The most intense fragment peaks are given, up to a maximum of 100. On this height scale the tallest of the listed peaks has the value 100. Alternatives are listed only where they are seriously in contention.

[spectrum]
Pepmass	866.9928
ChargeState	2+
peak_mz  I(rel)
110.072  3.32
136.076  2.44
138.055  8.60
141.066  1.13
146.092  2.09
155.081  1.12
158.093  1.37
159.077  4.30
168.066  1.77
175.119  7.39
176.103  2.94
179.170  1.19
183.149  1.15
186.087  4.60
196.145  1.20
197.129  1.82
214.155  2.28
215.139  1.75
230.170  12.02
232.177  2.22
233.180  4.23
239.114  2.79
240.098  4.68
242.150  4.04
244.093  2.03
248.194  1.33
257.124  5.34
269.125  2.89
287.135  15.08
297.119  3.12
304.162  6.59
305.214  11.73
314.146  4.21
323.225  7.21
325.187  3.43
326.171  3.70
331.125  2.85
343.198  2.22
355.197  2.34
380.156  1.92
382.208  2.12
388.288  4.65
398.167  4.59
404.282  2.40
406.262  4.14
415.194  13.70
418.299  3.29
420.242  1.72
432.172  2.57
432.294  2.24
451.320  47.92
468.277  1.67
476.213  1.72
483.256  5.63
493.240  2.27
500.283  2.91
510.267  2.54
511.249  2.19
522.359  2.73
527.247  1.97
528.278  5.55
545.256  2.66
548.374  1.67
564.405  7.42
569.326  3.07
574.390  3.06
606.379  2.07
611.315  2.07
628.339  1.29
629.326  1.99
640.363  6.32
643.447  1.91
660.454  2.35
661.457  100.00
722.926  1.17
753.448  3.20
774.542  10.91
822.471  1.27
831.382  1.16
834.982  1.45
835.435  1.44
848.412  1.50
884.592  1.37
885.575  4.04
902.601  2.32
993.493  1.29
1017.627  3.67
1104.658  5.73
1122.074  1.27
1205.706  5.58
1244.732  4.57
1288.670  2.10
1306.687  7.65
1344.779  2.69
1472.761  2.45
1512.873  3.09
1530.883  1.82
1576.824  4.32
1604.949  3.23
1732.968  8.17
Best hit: TGQQLTSDQLPIK[TMTpro] (99%)
Mods: a TMTpro tag on K13 | Elemental formula: C69[13C]7H130N18[15N]2O25 | Theoretical neutral mass: 1731.9692 Da | Precursor mass error: +1.1 ppm | Explained intensity: 62% | Cleavages seen: 11 of 12 | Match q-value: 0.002 | From protein: Target of Nesh-SH3 (ABI3BP, Q7Z7G0) | Residues: 1017-1029 | Species: Homo sapiens | Measured neutral mass: 1731.971 Da
Interpreted peaks: 451.320 (y1), 564.405 (y2), 661.457 (y3), 774.542 (y4), 902.601 (y5), 1017.627 (y6), 1104.658 (y7), 1205.706 (y8), 159.077 (b2), 287.135 (b3), 415.194 (b4), 528.278 (b5), 629.326 (b6), 831.382 (b8), 643.447 (y3-H2O), 885.575 (y5-NH3), 141.066 (b2-H2O), 269.125 (b3-H2O), 398.167 (b4-NH3), 510.267 (b5-H2O), 511.249 (b5-NH3), 611.315 (b6-H2O), 500.283 (a5), 1732.968 (precursor), 158.093 (internal GQ-CO), 186.087 (internal GQ), 197.129 (internal LT-H2O), 214.155 (internal QL-CO), 215.139 (internal LT), 242.150 (internal QL), 244.093 (internal DQ), 257.124 (internal QQ), 314.146 (internal GQQ), 325.187 (internal QLT-H2O), 331.125 (internal SDQ), 343.198 (internal QLT), 432.172 (internal TSDQ), 305.214 (whole tag)

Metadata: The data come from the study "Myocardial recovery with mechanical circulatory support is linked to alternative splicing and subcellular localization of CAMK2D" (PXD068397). The biological material was derived from Homo sapiens. Protein cleavage by trypsin. Run on Q Exactive HF-X. Fragments with a clear isotope pattern were recalculated as singly charged ions.